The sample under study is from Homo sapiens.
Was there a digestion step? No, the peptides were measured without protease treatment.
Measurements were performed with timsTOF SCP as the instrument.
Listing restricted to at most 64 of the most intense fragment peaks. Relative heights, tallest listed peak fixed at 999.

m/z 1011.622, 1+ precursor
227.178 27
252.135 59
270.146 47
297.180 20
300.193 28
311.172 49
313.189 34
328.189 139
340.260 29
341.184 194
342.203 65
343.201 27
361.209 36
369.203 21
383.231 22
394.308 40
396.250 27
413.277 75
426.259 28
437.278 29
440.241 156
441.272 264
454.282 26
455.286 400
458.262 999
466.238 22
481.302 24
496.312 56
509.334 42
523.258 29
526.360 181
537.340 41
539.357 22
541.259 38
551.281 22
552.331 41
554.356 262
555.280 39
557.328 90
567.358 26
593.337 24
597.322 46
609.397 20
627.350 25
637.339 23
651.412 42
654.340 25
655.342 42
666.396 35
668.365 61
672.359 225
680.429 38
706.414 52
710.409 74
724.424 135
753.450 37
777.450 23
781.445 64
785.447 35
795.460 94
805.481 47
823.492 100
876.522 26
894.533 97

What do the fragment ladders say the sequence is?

Taking the precursor at m/z 1011.622 with its charge of 1+, we get a neutral mass of 1010.615 Da.

Starting from water plus a proton (19.018), the y series reads from the C-terminus:
y? 361.209: +342.191 = perhaps R + W (order unknown)
y? 458.262: +97.053 = P
y? 557.328: +99.066 = V
y? 672.359: +115.031 = D
y? 785.447: +113.088 = L/I
Spacing between the final y ion and MH+: 226.17 = maybe L/I + L/I

b ladder, starting at 1.007 for a proton, read from the N-terminus:
b2 227.178: +226.171 = maybe L/I + L/I
b3 340.260: +113.082 = L/I
b4 455.286: +115.026 = D
b5 554.356: +99.070 = V
b6 651.412: +97.056 = P
b8 823.492: +172.080 = perhaps A + T (order unknown)
b9 894.533: +71.041 = A
(MH+ - H2O) less the final b ion: 99.08 = V

These singly charged ions give only part of the sequence: <gap 226.171>LDVP<gap 172.080>AV. L = Leu or Ile.

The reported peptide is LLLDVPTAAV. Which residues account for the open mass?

226.171 Da is LL, whose residues add up to 226.168.
172.080 Da is TA, whose residues add up to 172.085.
Total: 1010.601 Da calculated, 1010.615 Da from the precursor.

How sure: very strong, 99%
Matched peaks:
ion	m/z
b2	227.178
int PTA-18	252.135
int PTA	270.146
int LDV	328.189
b3	340.260
int PTAA	341.184
int LLD	342.203
y4-18	343.201
y4	361.209
int LLDV	441.272
b4	455.286
y5	458.262
a5	526.360
b5	554.356
y6	557.328
b6	651.412
y7-18	654.340
y7	672.359
y8	785.447
b8-18	805.481
b8	823.492
b9-18	876.522
b9	894.533